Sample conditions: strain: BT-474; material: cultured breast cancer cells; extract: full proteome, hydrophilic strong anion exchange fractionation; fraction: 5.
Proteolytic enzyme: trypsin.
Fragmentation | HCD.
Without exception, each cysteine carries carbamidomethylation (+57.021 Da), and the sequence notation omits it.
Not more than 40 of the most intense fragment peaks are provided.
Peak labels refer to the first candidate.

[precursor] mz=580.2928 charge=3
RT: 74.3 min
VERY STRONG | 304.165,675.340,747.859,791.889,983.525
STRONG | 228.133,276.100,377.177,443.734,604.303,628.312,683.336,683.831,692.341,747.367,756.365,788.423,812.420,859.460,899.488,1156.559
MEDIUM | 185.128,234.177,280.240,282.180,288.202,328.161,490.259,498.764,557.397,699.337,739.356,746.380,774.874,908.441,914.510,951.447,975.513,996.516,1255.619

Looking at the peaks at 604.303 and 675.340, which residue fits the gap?
The residue matching the gap of 71.037 is alanine (A), residue mass 71.037.

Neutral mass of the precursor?
Using (m/z − 1.00728) × 3, the mass is 1737.857 Da.

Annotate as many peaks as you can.
377.177 = y3, 490.259 = y4, 604.303 = y5, 675.340 = y6, 788.423 = y7, 859.460 = y8, 996.516 = y9, 498.764 = y9²⁺, 1156.559 = y10, 1255.619 = y11, 628.312 = y11²⁺, 692.341 = y12²⁺, 756.365 = y13²⁺, 791.889 = y14²⁺, 228.133 = b2, 951.447 = b8, 683.336 = y12-H2O²⁺, 683.831 = y12-NH3²⁺, 747.367 = y13-H2O²⁺, 747.859 = y13-NH3²⁺, 185.128 = internal AI, 328.161 = internal AQQ

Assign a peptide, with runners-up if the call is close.
[Carbamyl]-LAQQVCHAIANISDR
Confidence: confident, 99%

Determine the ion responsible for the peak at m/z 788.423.
Ion y7 is the peak at m/z 788.423: the last 7 residues (IANISDR), charge 1+.